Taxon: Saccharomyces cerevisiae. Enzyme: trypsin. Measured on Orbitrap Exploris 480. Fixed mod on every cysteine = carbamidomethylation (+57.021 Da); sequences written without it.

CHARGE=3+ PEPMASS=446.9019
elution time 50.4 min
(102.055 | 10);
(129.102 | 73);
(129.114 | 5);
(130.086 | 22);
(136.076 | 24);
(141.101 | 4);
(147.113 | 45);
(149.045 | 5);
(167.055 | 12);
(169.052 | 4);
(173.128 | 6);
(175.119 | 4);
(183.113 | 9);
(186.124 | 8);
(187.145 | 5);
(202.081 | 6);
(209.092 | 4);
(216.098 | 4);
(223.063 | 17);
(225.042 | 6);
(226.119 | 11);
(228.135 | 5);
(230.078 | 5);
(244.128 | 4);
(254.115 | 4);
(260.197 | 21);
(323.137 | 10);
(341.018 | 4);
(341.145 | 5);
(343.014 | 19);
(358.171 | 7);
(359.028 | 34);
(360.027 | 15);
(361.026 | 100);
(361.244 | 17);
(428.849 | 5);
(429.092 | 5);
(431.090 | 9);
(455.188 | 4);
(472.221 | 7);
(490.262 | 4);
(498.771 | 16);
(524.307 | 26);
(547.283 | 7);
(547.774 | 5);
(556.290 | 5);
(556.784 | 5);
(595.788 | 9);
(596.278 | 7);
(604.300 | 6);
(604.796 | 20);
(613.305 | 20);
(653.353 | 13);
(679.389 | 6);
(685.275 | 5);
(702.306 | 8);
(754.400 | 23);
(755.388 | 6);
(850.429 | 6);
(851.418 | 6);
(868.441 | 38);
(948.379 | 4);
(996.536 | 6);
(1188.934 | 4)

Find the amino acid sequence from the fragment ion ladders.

From precursor m/z 446.9019 and charge 3+, the neutral mass comes to 1337.684 Da.

In the y series, reading runs from the C-terminus and begins at water plus a proton (19.018):
y1 147.113: +128.095 = K
y2 260.197: +113.084 = L/I
y3 361.244: +101.047 = T
y4 524.307: +163.063 = Y
y5 653.353: +129.046 = E
y6 754.400: +101.047 = T
y7 868.441: +114.041 = N
y8 996.536: +128.095 = K
Between the last y ion and the whole peptide (MH+): 342.16 = unidentified residues

Partial sequence: <342.16>KNTEYTLK. Each L may be isoleucine.

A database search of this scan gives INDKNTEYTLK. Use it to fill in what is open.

Gap 342.16 -> IND (342.154)
Its calculated mass is 1337.683 Da, and the precursor gives 1337.684.

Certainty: 99%
Annotation:
102.055  imm. E
129.102  y1-H2O+
130.086  y1-NH3+
136.076  imm. Y
147.113  y1+
202.081  int ND-CO
216.098  int NT
228.135  b2+
230.078  int ND
244.128  int DK
260.197  y2+
358.171  int NDK
361.244  y3+
490.262  y8-NH3++
498.771  y8++
524.307  y4+
547.283  y9-H2O++
547.774  y9-NH3++
556.290  y9++
604.300  y10-H2O++
604.796  y10-NH3++
613.305  y10++
653.353  y5+
754.400  y6+
850.429  y7-H2O+
851.418  y7-NH3+
868.441  y7+
996.536  y8+